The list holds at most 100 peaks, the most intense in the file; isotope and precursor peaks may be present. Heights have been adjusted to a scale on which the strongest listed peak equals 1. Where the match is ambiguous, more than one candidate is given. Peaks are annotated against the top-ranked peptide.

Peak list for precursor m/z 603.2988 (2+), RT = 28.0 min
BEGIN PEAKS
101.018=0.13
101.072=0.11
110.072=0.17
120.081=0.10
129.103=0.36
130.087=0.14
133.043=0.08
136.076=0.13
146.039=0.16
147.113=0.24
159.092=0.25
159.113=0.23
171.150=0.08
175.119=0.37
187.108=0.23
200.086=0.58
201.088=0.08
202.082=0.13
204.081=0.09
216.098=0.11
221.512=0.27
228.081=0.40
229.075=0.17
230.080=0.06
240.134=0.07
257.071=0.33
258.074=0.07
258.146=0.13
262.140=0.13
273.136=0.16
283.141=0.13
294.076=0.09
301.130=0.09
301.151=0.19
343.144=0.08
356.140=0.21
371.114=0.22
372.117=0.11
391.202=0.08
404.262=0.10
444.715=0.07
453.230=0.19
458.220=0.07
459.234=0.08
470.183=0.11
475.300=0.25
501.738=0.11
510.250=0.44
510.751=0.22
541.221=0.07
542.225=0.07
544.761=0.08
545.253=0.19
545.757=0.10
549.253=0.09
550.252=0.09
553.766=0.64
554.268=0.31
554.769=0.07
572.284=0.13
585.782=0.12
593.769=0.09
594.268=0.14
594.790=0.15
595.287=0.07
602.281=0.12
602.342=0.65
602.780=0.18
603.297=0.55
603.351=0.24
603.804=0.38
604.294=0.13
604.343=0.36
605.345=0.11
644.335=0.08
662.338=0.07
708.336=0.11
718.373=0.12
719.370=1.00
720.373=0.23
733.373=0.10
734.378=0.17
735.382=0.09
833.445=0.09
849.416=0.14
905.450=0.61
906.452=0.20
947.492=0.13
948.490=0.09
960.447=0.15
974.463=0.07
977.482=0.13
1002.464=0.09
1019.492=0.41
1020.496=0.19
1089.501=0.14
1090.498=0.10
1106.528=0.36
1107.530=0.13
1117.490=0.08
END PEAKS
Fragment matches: y1 +R = 175.119 | y3 +TK = 404.262 | y4 +A = 475.300 | y6 +DE = 719.370 | y7 +W = 905.450 | y7^2+ = 453.230 | y8 +N = 1019.492 | y8^2+ = 510.250 | y9 +S = 1106.528 | y9^2+ = 553.766 | b2 +VS = 187.108 | b3 +N = 301.151 | y7-NH3^2+ = 444.715 | y8-NH3 = 1002.464 | y8-NH3^2+ = 501.738 | y9-NH3 = 1089.501 | y9-H2O^2+ = 544.761 | y9-NH3^2+ = 545.253 | b3-H2O = 283.141 | a2 = 159.113 | parent-NH3^2+ = 594.790 | parent^2+ = 603.297 | internal EA = 201.088 | internal SN = 202.082 | internal NW-CO = 273.136 | internal NW = 301.130 | W immonium = 159.092 | y8^2+ iso1 = 510.751 | y9-NH3^2+ iso1 = 545.757 | y9^2+ iso1 = 554.268 | y9^2+ iso2 = 554.769 | parent-NH3^2+ iso1 = 595.287 | parent^2+ iso1 = 603.804 | y6 iso1 = 720.373 | y7 iso1 = 906.452 | y8 iso1 = 1020.496 | y9-NH3 iso1 = 1090.498 | y9 iso1 = 1107.530
First choice: VSNWDEATKR
Confidence: secure
Modified residues: none | Molecular formula: C51H80N16O18 | Calculated monoisotopic mass: 1204.5836 Da | Backbone bonds with an ion: 7 of 9 | Source protein: Ribosomal L1 domain-containing protein 1 (RSL1D1, O76021) | Location: 268-277 | Organism: Homo sapiens | Residues the ladder does not order: D5-E6, T8-K9

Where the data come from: The sample under study is from Homo sapiens. Sample conditions: material: bladder tissue; method: LC-MS/MS, Q Exactive HF. Fragmentation method: HCD.